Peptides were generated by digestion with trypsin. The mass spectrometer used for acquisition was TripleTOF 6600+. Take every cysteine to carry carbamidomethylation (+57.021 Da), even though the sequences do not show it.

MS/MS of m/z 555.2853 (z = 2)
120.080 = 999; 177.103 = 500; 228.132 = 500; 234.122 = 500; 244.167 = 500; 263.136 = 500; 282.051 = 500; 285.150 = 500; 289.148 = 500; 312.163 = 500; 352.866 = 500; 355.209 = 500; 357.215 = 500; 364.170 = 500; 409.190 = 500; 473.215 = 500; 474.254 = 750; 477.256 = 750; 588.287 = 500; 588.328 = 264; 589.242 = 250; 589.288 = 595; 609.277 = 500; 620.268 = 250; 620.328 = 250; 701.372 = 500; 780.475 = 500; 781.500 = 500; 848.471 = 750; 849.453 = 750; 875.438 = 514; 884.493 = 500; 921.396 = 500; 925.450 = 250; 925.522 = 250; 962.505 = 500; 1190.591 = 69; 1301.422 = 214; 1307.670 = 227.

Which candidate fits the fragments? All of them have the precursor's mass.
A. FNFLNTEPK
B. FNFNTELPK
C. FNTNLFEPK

It is A, FNFLNTEPK. How many b and y ions match? 6 for A, 4 for B and 2 for C.

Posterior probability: 98%
Ion assignments:
* 120.080 = immonium F
* 234.122 = a2
* 244.167 = y2
* 409.190 = b3
* 474.254 = y4
* 588.287 = y5
* 701.372 = y6
* 962.505 = y8